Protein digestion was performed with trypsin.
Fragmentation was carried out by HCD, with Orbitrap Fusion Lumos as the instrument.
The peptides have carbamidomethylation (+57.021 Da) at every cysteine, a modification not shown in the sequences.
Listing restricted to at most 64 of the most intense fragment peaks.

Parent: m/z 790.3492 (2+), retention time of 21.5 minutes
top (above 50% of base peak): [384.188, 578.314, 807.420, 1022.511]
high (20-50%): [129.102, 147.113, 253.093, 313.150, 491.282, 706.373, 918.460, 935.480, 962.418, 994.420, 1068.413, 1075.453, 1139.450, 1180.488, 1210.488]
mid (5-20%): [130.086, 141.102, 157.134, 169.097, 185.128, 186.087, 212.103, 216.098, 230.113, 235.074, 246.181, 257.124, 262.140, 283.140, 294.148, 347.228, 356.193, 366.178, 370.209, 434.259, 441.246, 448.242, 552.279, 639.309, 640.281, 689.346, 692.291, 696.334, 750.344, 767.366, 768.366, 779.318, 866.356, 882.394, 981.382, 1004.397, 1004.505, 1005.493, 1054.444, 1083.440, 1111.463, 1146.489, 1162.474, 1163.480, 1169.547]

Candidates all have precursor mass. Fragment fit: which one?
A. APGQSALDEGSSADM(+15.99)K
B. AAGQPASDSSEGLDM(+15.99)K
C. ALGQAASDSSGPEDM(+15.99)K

C, peptide ALGQAASDSSGPEDM(+15.99)K. Ion matches (b and y): 3 for A, 3 for B and 12 for C.

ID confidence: 0.99
Fragment assignments: y11 1139.450, y10 1068.413, y1 147.113, y1-H2O 129.102, y12 1210.488, y11-CH4SO 1075.453, a2 157.134, b2 185.128, y1-NH3 130.086, y12-CH4SO 1146.489, AAS-H2O internal 212.103, y8 866.356, y2 294.148, y6 692.291, y9 981.382, b4 370.209, b8-H2O 696.334, y7 779.318, b5 441.246, GQA internal 257.124, AAS internal 230.113
Likely interfering peptide: APNTPASGANGDGSM(+15.99)SQTQSGSTVK (3+), giving b2 169.097, y2 246.181, b3 283.140, y3 347.228, b4 384.188, y4 434.259, y5 491.282, b6 552.279, y6 578.314, b7 639.309, y7 706.373, b9 767.366, y8 807.420, y9 935.480, y10 1022.511, y11 1169.547